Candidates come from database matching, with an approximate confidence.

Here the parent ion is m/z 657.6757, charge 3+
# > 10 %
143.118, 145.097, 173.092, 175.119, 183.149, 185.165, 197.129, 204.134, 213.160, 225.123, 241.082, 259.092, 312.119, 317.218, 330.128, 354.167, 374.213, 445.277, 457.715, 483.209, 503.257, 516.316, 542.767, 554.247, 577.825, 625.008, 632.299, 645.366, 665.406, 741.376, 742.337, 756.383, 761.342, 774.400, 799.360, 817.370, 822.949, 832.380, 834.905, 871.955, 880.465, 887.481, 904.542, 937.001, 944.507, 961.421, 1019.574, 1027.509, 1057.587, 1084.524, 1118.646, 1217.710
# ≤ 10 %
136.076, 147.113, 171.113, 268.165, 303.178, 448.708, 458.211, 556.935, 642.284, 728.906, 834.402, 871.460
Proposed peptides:
1. TAGQKDSEPLGIEEAQIGK 99%
Mods: none
Error: +4.9 ppm
Bonds covered: 12 of 18
Source protein: DNA-directed RNA polymerase I subunit RPA1 (POLR1A, O95602)
Residues: 234-252
Taxon: Homo sapiens
Neutral mass: 1970.005 Da
Order not fixed by the main ion series: T1-A2, Q4-E8
Matched peaks: [(145.10, "a2"), (147.11, "y1"), (173.09, "b2"), (204.13, "y2"), (268.17, "int(PLG)"), (312.12, "int(EEA-H2O)"), (317.22, "y3"), (330.13, "int(EEA)"), (445.28, "y4"), (448.71, "b9-H2O 2+"), (457.72, "b9 2+"), (516.32, "y5"), (542.77, "b11 2+"), (577.83, "y11 2+"), (756.38, "y7-H2O"), (774.40, "y7"), (799.36, "b8-H2O"), (817.37, "b8"), (871.46, "y16 2+"), (887.48, "y8"), (944.51, "y9"), (1027.51, "b10"), (1057.59, "y10"), (1084.52, "b11")]

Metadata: Sample source (organism): Homo sapiens. Sample conditions: strain: HEK293T; material: cells. Digestion was done with trypsin. Fragment ions were generated by HCD.